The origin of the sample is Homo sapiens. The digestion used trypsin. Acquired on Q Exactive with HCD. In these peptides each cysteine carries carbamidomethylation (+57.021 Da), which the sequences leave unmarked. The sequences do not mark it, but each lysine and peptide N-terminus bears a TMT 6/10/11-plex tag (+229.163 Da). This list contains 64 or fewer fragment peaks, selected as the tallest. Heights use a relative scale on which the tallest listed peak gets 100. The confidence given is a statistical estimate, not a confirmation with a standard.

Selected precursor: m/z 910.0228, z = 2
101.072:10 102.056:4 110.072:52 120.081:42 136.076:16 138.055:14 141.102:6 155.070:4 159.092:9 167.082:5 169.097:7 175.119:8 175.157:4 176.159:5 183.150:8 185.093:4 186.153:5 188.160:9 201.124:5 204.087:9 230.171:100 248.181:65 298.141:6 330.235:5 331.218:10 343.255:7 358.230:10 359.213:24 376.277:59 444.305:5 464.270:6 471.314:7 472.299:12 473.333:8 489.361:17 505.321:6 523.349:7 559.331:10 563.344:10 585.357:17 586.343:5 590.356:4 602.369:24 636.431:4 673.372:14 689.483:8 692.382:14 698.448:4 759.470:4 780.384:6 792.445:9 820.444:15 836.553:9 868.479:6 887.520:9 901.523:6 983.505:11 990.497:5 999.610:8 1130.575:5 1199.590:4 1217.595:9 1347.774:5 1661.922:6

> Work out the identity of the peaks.
102.056  imm E
120.081  imm F
136.076  imm Y
230.171  whole tag
331.218  a_1
359.213  b_1
376.277  y_1
444.305  a_2
472.299  b_2
489.361  y_2
559.331  b_3
673.372  b_4
689.483  y_4
792.445  a_5
820.444  b_5
836.553  y_5
901.523  parent-NH3++
983.505  b_6
999.610  y_6
1130.575  b_7
1199.590  b_8-H2O
1217.595  b_8

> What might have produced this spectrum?
ELSNFYFSIIK (very high, 99%)

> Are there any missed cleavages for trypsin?
There are none.